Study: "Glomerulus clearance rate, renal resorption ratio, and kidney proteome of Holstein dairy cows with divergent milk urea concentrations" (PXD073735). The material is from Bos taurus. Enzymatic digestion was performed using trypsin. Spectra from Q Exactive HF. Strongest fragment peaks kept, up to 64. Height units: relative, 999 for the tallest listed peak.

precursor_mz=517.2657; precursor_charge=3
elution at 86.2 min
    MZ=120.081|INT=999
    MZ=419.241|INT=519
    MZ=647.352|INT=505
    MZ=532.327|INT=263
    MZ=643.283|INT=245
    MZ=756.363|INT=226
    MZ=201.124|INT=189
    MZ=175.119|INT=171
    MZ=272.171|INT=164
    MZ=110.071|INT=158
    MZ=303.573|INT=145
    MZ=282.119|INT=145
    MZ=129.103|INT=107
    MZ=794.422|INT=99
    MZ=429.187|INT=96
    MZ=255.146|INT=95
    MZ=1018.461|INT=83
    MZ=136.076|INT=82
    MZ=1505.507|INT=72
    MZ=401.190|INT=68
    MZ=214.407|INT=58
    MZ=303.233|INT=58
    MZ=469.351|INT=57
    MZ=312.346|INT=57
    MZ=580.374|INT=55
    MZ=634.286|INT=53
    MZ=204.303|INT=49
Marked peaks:
- 175.119: y1 +R
- 272.171: y2 +P
- 419.241: y3 +F
- 532.327: y4 +I
- 647.352: y5 +D
- 794.422: y6 +F
- 282.119: b3 +SGH
- 429.187: b4 +F
- 643.283: b6 +VD
- 756.363: b7 +L
- 1018.461: b9 +FD
- 255.146: y2-NH3
- 401.190: a4
- 110.071: imm(H)
- 120.081: imm(F)
Sequence: SGHFVDLFDIFPR (99%)
Modifications: none
Elemental formula: C74H104N18O19
Calculated mass: 1548.7725 Da
Intensity explained: 80%
Bond coverage: 9 of 12
Precursor neutral mass: 1548.775 Da